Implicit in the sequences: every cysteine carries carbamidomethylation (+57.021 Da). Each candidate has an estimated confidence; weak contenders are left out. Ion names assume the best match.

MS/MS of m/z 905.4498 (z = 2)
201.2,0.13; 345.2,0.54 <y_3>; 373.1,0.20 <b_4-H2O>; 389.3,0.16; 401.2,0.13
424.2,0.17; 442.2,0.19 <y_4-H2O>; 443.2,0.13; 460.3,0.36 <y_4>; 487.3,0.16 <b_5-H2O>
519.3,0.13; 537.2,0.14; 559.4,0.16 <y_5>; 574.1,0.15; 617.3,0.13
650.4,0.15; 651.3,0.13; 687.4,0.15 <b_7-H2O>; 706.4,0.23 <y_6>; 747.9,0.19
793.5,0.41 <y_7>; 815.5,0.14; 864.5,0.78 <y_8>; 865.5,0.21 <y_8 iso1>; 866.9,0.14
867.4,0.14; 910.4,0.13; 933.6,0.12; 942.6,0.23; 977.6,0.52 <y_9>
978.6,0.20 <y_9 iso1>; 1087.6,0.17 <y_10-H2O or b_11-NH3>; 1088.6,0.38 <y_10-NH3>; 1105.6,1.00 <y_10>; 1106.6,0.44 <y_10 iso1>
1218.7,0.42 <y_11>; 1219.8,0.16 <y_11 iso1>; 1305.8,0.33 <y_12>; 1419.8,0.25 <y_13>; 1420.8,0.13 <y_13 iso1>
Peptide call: DSSTNSIQIASFVDPTK
Confidence: 99%
PTMs: none
Elemental formula: C77H124N20O30
Explained intensity: 74%
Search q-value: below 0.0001
Protein: CARDB domain-containing protein (Nmar_0030, A9A521)
Species: Nitrosopumilus maritimus
Neutral mass: 1808.885 Da
Residues whose order the peaks leave open: D1-T4, P15-K17

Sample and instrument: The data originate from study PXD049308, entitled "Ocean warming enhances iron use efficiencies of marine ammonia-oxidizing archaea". The specimen is from Nitrosopumilus maritimus SCM1. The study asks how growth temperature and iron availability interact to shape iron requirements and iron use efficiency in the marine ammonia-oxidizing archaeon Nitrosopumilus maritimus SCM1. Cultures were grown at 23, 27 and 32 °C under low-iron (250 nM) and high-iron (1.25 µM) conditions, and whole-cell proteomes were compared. The sample: strain: SCM1; material: whole cells; medium: trace metal clean medium with 1 mM ammonia. Digestion of the proteins employed trypsin. The instrument used was Orbitrap Fusion. Fragment masses are of low resolution, good to about 0.5 m/z.